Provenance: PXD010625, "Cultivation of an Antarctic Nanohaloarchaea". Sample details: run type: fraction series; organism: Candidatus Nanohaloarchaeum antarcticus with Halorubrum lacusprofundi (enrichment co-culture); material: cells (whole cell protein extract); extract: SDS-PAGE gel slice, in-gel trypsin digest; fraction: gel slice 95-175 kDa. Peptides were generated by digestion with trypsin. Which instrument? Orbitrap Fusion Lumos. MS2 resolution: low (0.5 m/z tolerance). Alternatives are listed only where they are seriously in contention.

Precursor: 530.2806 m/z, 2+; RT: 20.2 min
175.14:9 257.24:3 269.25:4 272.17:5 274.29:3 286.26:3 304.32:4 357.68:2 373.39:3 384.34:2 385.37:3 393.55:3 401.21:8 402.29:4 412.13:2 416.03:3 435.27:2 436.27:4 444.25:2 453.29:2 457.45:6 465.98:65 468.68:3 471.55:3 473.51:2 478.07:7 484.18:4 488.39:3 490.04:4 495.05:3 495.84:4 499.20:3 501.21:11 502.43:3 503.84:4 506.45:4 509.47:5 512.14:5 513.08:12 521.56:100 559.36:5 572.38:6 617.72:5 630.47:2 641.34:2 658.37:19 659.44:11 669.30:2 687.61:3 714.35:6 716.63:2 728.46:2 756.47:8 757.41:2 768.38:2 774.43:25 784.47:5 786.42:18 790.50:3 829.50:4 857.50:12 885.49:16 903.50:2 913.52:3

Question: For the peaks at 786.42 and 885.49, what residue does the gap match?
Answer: A gap of 99.07 fits valine (V), residue mass 99.07.

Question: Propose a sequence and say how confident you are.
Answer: ERDSAVQVR
Confidence in the match: very high, 99%

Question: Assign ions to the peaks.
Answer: y(1) (175.14); y(2) (274.29); y(3) (402.29); y(4) (501.21); y(5) (572.38); y(6) (659.44); y(7) (774.43); y(8)++ (465.98); b(2) (286.26); b(3) (401.21); b(4) (488.39); b(5) (559.36); b(6) (658.37); b(7) (786.42); b(8) (885.49); y(2)-NH3 (257.24); y(7)-H2O (756.47); y(8)-NH3 (913.52); b(2)-NH3 (269.25); b(7)-H2O (768.38); a(8) (857.50); precursor-H2O++ (521.56)

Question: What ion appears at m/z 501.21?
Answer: m/z 501.21 is identified as y(4), representing the last 4 residues (VQVR), charge 1+.

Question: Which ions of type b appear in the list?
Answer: b2, b3, b4, b5, b6, b7 and b8.

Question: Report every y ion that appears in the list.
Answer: y1, y2, y3, y4, y5, y6, y7 and y8.

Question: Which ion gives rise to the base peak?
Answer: The ion at m/z 521.56 is precursor-H2O++, corresponding to the whole peptide after loss of water.